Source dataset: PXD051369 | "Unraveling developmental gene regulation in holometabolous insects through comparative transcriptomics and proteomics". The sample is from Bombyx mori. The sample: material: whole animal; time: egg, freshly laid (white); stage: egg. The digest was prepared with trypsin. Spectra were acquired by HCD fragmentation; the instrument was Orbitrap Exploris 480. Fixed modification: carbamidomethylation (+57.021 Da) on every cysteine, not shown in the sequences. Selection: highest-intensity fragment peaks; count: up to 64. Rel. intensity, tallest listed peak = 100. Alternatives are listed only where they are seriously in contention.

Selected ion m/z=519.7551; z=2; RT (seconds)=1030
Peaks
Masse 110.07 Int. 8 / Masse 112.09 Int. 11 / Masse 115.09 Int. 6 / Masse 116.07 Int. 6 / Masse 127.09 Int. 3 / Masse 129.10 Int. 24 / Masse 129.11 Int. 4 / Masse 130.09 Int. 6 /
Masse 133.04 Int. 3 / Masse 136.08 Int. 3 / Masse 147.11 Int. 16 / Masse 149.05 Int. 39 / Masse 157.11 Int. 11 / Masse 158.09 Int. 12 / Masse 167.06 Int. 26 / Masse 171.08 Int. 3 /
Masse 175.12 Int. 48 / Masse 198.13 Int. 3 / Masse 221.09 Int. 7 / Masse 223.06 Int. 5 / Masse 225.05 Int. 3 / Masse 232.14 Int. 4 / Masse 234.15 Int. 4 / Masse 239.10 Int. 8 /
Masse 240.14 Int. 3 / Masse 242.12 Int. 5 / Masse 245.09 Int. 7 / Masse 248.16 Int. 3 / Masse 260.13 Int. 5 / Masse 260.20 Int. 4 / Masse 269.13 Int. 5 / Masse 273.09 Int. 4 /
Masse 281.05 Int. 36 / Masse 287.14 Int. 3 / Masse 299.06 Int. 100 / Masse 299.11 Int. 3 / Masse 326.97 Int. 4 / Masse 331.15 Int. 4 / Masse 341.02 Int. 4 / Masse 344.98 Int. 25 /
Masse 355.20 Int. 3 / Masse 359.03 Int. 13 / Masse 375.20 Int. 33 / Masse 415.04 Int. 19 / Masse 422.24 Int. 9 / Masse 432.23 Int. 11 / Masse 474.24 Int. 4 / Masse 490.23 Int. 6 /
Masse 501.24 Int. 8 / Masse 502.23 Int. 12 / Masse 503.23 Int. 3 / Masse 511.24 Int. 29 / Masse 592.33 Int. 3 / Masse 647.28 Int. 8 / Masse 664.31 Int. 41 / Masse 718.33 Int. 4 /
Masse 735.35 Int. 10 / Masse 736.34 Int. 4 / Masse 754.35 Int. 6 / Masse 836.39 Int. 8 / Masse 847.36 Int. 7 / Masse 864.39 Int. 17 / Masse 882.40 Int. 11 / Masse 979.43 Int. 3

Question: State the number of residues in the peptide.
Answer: The peptide has 8 residues.

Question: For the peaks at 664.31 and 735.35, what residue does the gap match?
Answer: The distance between the peaks is 71.04, which fits the residue mass of alanine (A), 71.04.

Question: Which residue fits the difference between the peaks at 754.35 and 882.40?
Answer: The gap is 128.05, which matches glutamine (Q), residue mass 128.06.

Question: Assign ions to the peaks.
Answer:
- 175.12: y1
- 664.31: b5
- 375.20: y3
- 511.24: precursor-NH3²⁺
- 864.39: b7
- 158.09: y1-NH3
- 112.09: imm. R-NH3
- 882.40: y7
- 157.11: y1-H2O
- 735.35: b6
- 647.28: b5-NH3
- 836.39: a7
- 847.36: b7-NH3
- 490.23: y4
- 754.35: y6
- 718.33: b6-NH3
- 129.11: a1
- 136.08: imm. Y
- 287.14: y2-NH3

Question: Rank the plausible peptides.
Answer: RQYTDAER, probability 0.99

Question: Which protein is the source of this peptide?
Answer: Glucosidase 2 subunit beta (101746261, L8B6C5), residues 371 to 378.